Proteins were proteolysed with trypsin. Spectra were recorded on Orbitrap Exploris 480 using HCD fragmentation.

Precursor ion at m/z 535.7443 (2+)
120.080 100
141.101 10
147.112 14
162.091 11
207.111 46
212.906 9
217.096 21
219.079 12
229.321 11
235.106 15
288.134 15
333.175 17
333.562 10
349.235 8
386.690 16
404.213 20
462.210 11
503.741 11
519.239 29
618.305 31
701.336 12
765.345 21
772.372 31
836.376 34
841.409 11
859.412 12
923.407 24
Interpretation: FSAM[Oxidation]VDAGEK
ID confidence: 0.99
Mods: oxidation on M4
Chemical formula: C45H71N11O17S
Monoisotopic mass: 1069.4750 Da
Error: -0.9 ppm
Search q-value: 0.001
Neutral mass: 1069.474 Da
Specificity: one end was not made by the enzyme
Order not shown by the fragments: G8-E9
Labelled peaks:
120.080 100 imm F
141.101 10 n/a
147.112 14 y1+
162.091 11 n/a
207.111 46 a2+
212.906 9 n/a
217.096 21 b2-H2O+
219.079 12 AM[Oxidation] internal
229.321 11 n/a
235.106 15 b2+
288.134 15 b3-H2O+
333.175 17 y3+
333.562 10 n/a
349.235 8 n/a
386.690 16 n/a
404.213 20 y4+
462.210 11 y9++
503.741 11 parent-CH4SO++
519.239 29 y5+
618.305 31 y6+
701.336 12 n/a
765.345 21 y7+
772.372 31 n/a
836.376 34 y8+
841.409 11 n/a
859.412 12 y9-CH4SO+
923.407 24 y9+